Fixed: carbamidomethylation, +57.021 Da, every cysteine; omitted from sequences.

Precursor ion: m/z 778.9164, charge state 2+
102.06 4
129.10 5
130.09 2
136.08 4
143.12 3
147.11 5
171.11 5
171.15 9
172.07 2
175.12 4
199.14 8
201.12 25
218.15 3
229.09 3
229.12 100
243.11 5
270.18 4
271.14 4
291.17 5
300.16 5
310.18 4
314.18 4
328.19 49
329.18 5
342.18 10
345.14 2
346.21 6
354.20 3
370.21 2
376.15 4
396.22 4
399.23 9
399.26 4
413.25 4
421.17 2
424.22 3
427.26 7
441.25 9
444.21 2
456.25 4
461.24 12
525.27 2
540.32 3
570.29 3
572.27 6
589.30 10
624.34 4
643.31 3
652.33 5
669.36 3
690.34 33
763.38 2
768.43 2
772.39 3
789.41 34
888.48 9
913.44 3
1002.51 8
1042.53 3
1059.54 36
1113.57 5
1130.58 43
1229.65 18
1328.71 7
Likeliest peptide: VEVVAGNVVTQDQAK [0.99]
Precursor error: -1.5 ppm | Bonds covered: 13 of 14 | Order taken from the database: V1-E2
What each peak is:
  102.06 immonium E
  129.10 y1-H2O
  130.09 y1-NH3
  143.12 internal-VA-CO
  147.11 y1
  171.11 internal-VA
  171.15 internal-VV-CO
  172.07 internal-GN
  199.14 internal-VV
  201.12 a2
  218.15 y2
  229.12 b2
  243.11 internal-AGN
  270.18 internal-VVA
  271.14 internal-GNV
  310.18 b3-H2O
  328.19 b3
  329.18 y3-NH3
  342.18 internal-VAGN
  345.14 internal-TQD
  346.21 y3
  370.21 internal-GNVV
  399.23 internal-EVVA
  399.26 a4
  427.26 b4
  444.21 y4-NH3
  461.24 y4
  572.27 y5-NH3
  589.30 y5
  652.33 b7-NH3
  669.36 b7
  690.34 y6
  768.43 b8
  772.39 y7-NH3
  789.41 y7
  888.48 y8
  1002.51 y9
  1042.53 y10-NH3
  1059.54 y10
  1130.58 y11
  1229.65 y12
  1328.71 y13

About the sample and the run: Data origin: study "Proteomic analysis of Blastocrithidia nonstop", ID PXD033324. Proteolytic enzyme: trypsin. Run on LTQ Orbitrap Elite, fragmented with HCD.